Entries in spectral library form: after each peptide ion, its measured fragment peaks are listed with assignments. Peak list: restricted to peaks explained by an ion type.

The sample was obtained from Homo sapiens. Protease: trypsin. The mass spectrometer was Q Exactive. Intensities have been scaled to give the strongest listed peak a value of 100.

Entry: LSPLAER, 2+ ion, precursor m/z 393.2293
[158.09, 23](y1-NH3) [173.13, 30](a2) [175.12, 100](y1) [183.11, 18](b2-H2O)
[201.12, 24](b2) [282.18, 6](internal-PLA) [287.14, 5](y2-NH3) [293.17, 14](y5++)
[358.17, 5](y3-NH3) [375.20, 40](y3) [488.29, 63](y4) [585.34, 36](y5)
[672.38, 8](y6)
Confidence: firm, 98%